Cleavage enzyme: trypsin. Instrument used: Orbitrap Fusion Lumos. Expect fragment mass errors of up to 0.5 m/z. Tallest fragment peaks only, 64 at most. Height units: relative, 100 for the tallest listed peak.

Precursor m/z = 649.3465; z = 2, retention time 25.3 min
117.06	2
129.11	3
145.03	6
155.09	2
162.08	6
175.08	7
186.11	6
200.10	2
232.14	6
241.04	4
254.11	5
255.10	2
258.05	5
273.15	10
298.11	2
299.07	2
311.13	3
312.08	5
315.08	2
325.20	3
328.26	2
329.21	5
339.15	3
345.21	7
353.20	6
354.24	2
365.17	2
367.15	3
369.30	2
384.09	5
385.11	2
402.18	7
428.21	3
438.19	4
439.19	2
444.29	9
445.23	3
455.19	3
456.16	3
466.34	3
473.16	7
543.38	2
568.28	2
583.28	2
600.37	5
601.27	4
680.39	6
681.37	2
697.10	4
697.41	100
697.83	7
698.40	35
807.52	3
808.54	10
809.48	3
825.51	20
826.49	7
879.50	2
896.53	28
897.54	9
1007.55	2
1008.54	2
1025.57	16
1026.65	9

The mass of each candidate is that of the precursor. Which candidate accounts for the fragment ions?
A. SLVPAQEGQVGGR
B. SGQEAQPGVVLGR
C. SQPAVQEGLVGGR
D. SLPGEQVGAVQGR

Choose B, SGQEAQPGVVLGR.

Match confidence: 0.99
Peak identities: 117.06 (a2) | 145.03 (b2) | 175.08 (y1) | 232.14 (y2) | 273.15 (b3) | 328.26 (y3-NH3) | 345.21 (y3) | 384.09 (b4-H2O) | 402.18 (b4) | 444.29 (y4) | 455.19 (b5-H2O) | 456.16 (b5-NH3) | 473.16 (b5) | 543.38 (y5) | 600.37 (y6) | 601.27 (b6) | 697.41 (y7) | 807.52 (y8-H2O) | 808.54 (y8-NH3) | 809.48 (y8-NH3 13C) | 825.51 (y8) | 879.50 (y9-NH3) | 896.53 (y9) | 897.54 (y9 13C) | 1007.55 (y10-H2O) | 1025.57 (y10) | 1026.65 (y10 13C)